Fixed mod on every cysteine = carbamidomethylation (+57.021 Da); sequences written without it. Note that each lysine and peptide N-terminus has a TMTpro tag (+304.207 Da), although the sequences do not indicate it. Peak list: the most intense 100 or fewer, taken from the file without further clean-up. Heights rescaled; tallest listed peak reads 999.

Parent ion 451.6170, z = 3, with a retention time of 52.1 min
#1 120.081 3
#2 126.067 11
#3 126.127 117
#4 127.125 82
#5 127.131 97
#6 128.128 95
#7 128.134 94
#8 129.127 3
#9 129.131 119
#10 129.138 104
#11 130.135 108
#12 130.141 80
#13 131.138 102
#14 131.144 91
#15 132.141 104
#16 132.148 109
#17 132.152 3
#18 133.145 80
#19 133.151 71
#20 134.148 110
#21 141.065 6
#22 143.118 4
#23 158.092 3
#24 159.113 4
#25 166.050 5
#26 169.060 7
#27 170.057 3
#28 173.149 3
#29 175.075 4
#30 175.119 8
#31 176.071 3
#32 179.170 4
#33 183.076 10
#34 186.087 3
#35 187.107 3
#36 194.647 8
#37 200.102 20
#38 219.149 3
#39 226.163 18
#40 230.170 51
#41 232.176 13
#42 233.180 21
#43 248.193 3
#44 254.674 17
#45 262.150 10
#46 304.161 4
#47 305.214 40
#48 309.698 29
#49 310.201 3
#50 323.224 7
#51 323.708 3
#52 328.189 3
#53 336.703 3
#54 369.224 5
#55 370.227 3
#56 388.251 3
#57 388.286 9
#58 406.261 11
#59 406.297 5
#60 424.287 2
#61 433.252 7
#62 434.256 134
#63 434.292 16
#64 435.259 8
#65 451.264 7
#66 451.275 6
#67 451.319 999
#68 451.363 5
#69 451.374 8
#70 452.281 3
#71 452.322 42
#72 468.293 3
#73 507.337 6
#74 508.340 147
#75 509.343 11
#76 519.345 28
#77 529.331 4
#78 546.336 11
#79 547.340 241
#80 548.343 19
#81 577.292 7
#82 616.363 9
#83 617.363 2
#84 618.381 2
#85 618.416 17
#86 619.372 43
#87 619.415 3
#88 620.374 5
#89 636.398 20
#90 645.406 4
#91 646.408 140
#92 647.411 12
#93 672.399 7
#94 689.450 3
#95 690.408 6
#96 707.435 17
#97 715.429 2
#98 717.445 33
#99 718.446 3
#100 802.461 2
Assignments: y1²⁺ +K at 226.163, y2 +G at 508.340, y2²⁺ at 254.674, y3 +Q at 636.398, y4 +A at 707.435, b1 +E at 434.256, b2 +L at 547.340, b3 +V at 646.408, b4 +A at 717.445, y1-NH3 at 434.292, y3-NH3 at 619.372, y4-NH3 at 690.408, b2-H2O at 529.331, a1 at 406.261, a2 at 519.345, a3 at 618.416, a4 at 689.450, internal QG-CO at 158.092, internal QG at 186.087, internal AQ at 200.102, whole tag at 305.214, tag reporter at 126.127, tag reporter at 127.125, tag reporter at 127.131, tag reporter at 128.128, tag reporter at 128.134, tag reporter at 129.127, tag reporter at 129.131, tag reporter at 129.138, tag reporter at 130.135, tag reporter at 130.141, tag reporter at 131.138, tag reporter at 131.144, tag reporter at 132.141, tag reporter at 132.148, tag reporter at 132.152, tag reporter at 133.145, tag reporter at 133.151, tag reporter at 134.148, b1 isotope at 435.259, y2 isotope at 509.343, b2 isotope at 548.343, a3 isotope at 619.415, y3-NH3 isotope at 620.374, b3 isotope at 647.411, b4 isotope at 718.446
Candidate: ELVAQGK
ID confidence: 0.90
Runners-up: EIVAQGK (0.05)
Molecular formula: C48[13C]14H107N11[15N]4O17 | Calculated monoisotopic mass: 1351.8320 Da | Mass error: -2.1 ppm | Explained intensity: 65% | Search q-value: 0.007 | Measured neutral mass: 1351.829 Da | Residues whose order the peaks leave open: none

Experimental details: Sample organism: Homo sapiens. Enzyme: trypsin. Spectra were acquired by HCD fragmentation; the instrument was Orbitrap Exploris 480.